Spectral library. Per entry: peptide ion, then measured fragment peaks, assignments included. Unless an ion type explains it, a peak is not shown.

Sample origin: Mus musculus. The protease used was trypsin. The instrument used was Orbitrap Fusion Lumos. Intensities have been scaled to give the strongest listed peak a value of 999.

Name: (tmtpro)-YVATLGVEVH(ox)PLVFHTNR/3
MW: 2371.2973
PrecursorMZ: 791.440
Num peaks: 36
110.0709 397 H immonium
120.0804 305 F immonium
136.0752 280 Y immonium
157.0966 73 internal-GV
158.0920 97 y(1)-17
171.1123 86 internal-VA
175.1184 387 y(1)
183.1486 276 internal-PL-28
211.1435 244 internal-PL
239.1134 69 internal-HT
264.1363 93 y(4)(2+)
285.1340 185 internal-FH
305.2138 635 tag ion
390.2086 216 y(3)
440.2825 105 a(1)
468.2767 542 b(1)
527.2668 353 y(4)
539.3513 98 a(2)
567.3450 566 b(2)
610.3896 88 a(3)
638.3818 533 b(3)
674.3355 906 y(5)
721.4180 309 b(4)-18
739.4291 999 b(4)
773.4014 277 y(6)
834.4995 93 b(5)-18
852.5110 131 b(5)
886.4845 91 y(7)
909.5344 715 b(6)
966.5043 73 y(8)-17
983.5402 548 y(8)
1119.5647 292 y(9)-17
1136.5942 224 y(9)
1235.6571 239 y(10)
1364.7095 160 y(11)
1520.7878 122 y(13)
Match confidence: fairly confident, 90%